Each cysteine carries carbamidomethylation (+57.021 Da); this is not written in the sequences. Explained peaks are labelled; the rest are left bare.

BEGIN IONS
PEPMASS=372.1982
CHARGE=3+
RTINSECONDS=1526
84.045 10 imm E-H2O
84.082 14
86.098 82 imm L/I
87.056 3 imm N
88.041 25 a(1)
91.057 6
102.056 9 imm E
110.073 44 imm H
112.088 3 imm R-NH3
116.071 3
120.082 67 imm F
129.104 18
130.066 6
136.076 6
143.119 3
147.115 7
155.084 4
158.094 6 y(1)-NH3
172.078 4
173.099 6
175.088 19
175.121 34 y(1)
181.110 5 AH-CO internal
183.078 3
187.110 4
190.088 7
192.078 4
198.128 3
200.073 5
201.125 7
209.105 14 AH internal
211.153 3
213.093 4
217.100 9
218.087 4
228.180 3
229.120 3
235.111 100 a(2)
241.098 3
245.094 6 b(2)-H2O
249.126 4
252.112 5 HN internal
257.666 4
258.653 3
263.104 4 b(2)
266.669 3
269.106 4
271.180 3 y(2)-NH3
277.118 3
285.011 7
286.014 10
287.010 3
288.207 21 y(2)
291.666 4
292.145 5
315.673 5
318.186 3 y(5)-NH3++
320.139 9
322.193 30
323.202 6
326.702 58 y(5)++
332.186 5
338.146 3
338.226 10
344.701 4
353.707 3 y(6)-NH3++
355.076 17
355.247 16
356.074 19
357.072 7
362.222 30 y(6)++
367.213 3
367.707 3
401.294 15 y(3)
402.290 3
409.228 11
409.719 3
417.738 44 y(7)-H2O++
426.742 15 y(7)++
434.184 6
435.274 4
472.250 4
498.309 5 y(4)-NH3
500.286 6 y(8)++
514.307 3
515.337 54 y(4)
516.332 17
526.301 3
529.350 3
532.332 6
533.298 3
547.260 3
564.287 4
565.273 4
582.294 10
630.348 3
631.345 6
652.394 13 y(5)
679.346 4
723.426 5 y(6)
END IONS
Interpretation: DFEAHNILR
Match confidence: confident, 99%
Modifications: none | Mass error: +14.4 ppm | Share of listed intensity explained: 61% | Cleavages seen: 8 of 8 | Protein: GMP synthase [glutamine-hydrolyzing] (GMPS, P49915) | Residues: 592-600 | Protein's organism: Homo sapiens | Specificity: one end was not made by the enzyme | Residues whose order the peaks leave open: none

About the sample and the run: Sample organism: Homo sapiens. Digestion was done with trypsin. How were the spectra acquired? On Q Exactive, using HCD.